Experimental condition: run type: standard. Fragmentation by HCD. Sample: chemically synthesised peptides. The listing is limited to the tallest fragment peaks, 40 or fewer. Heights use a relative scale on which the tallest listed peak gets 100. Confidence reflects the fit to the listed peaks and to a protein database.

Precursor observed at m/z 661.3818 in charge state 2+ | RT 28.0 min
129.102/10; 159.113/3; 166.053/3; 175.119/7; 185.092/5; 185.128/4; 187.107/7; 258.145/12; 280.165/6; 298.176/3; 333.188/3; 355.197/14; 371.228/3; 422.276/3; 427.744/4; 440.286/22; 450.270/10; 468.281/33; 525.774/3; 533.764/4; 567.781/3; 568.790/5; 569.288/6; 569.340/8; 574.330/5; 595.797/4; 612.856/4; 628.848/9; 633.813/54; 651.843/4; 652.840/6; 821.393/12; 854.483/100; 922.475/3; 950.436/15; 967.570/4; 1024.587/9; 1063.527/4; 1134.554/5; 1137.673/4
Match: PSLGLPAASAGPKR
Confidence: 0.90
Modified residues: none
Formula: C58H100N18O17
Theoretical neutral mass: 1320.7514 Da
Error: -1.8 ppm
Order taken from the database: P6-K13
What each peak is:
| m/z | ion |
|---|---|
| 175.12 | y1 |
| 185.09 | b2 |
| 258.15 | int SLG |
| 280.17 | b3-H2O |
| 298.18 | b3 |
| 355.20 | b4 |
| 371.23 | int SLGL |
| 427.74 | y9++ |
| 440.29 | a5 |
| 450.27 | b5-H2O |
| 468.28 | b5 |
| 569.34 | y12++ |
| 574.33 | b13++ |
| 612.86 | y13++ |
| 854.48 | y9 |
| 967.57 | y10 |
| 1024.59 | y11 |
| 1137.67 | y12 |